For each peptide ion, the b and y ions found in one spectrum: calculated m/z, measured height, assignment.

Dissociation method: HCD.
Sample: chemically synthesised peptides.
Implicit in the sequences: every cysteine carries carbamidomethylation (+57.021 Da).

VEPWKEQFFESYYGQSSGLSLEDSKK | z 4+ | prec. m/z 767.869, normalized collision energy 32
147.113   11.89 [y1]
229.118   100.00 [b2]
275.208   4.69 [y2]
362.240   24.88 [y3]
403.716   5.16 [y7^2]
460.258   2.57 [y8^2]
477.267   21.40 [y4]
488.769   7.90 [y9^2]
532.285   10.69 [y10^2]
575.801   16.37 [y11^2]
606.309   33.54 [y5]
639.830   6.30 [y12^2]
660.817   3.55 [b10^2]
668.341   42.85 [y13^2]
719.393   23.89 [y6]
749.873   53.22 [y14^2]
769.388   3.73 [b6]
806.425   69.53 [y7]
831.404   17.48 [y15^2]
874.921   30.83 [y16^2]
897.446   3.45 [b7]
919.509   14.99 [y8]
939.442   19.96 [y17^2]
947.452   24.44 [y24^3]
976.531   45.39 [y9]
1012.976   7.65 [y18^2]
1044.515   6.14 [b8]
1063.563   43.46 [y10]
1075.479   3.64 [b18^2]
1086.510   6.01 [y19^2]
1150.595   60.79 [y11]
1215.061   4.78 [y21^2]
1278.654   8.27 [y12]
1279.108   7.59 [y22^2]
1320.626   3.41 [b10]
1335.675   37.45 [y13]
1498.738   11.83 [y14]

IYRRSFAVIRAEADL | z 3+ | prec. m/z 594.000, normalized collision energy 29
132.102   100.00 [y1]
247.129   49.47 [y2]
295.182   27.59 [b4^2]
338.698   16.01 [b5^2]
412.232   9.50 [b6^2]
553.827   11.76 [b9^2]
631.878   11.24 [b10^2]
674.373   18.88 [y12^2]
767.436   15.00 [b13^2]
787.431   29.70 [y7]
886.499   26.90 [y8]
957.536   17.33 [y9]
1191.637   9.22 [y11]

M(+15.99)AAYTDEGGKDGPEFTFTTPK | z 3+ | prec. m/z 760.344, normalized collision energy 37
147.113   18.54 [y1]
219.080   97.31 [b2]
244.166   100.00 [y2]
290.117   52.39 [b3]
345.213   18.15 [y3]
446.261   8.39 [y4]
453.180   2.19 [b4]
593.329   9.24 [y5]
669.255   0.97 [b6]
684.346   2.08 [y12^2]
694.377   10.23 [y6]
712.856   2.71 [y13^2]
741.367   4.17 [y14^2]
805.888   3.45 [y15^2]
841.445   6.65 [y7]
863.402   5.29 [y16^2]
913.926   4.56 [y17^2]
917.385   1.12 [b17^2]
970.488   2.48 [y8]
995.457   2.15 [y18^2]
1018.433   2.22 [b19^2]
1030.976   1.08 [y19^2]
1067.541   6.93 [y9]
1124.562   14.49 [y10]
1239.589   11.38 [y11]
1424.706   1.36 [y13]
1481.727   2.47 [y14]

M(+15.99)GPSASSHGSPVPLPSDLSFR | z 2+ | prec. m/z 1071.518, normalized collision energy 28
175.119   16.55 [y1]
522.303   51.90 [y4]
634.250   10.24 [b7]
771.309   12.48 [b8]
821.415   79.25 [y7]
828.331   15.70 [b9]
915.362   31.57 [b10]
969.489   39.50 [y19^2]
998.000   17.24 [y20^2]
1031.552   100.00 [y9]
1111.484   69.63 [b12]
1227.673   64.21 [y11]
1314.705   21.95 [y12]
1321.620   35.99 [b14]
1371.727   43.16 [y13]
1508.786   21.15 [y14]

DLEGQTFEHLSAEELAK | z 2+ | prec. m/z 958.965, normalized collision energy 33
147.113   70.85 [y1]
218.150   99.95 [y2]
229.118   100.00 [b2]
331.234   50.68 [y3]
358.161   49.68 [b3]
415.182   20.46 [b4]
460.277   32.93 [y4]
499.269   7.82 [y9^2]
543.241   13.59 [b5]
563.791   3.20 [y10^2]
589.319   17.24 [y5]
629.291   3.38 [b11^2]
637.325   7.81 [y11^2]
644.289   17.76 [b6]
660.356   22.03 [y6]
664.810   2.36 [b12^2]
687.849   21.58 [y12^2]
729.331   8.67 [b13^2]
747.388   76.76 [y7]
751.878   4.82 [y13^2]
780.389   61.91 [y14^2]
791.357   4.68 [b7]
793.852   6.30 [b14^2]
844.910   28.49 [y15^2]
850.394   2.31 [b15^2]
860.472   49.63 [y8]
901.452   12.40 [y16^2]
920.400   8.01 [b8]
997.531   65.58 [y9]
1057.458   27.17 [b9]
1126.574   38.01 [y10]
1170.543   24.01 [b10]
1257.575   13.68 [b11]
1273.642   35.72 [y11]
1328.612   5.87 [b12]
1374.690   36.91 [y12]
1457.654   14.88 [b13]
1502.749   2.30 [y13]
1559.770   17.25 [y14]
1586.697   22.85 [b14]
1688.813   3.14 [y15]
1699.781   10.25 [b15]
1770.818   5.53 [b16]

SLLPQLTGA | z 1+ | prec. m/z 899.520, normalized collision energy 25
201.123   1.36 [b2]
314.207   1.91 [b3]
361.208   1.63 [y4]
411.260   1.08 [b4]
489.267   0.65 [y5]
539.319   6.04 [b5]
586.320   100.00 [y6]
652.403   17.36 [b6]
699.404   10.47 [y7]
753.451   12.85 [b7]
810.472   3.63 [b8]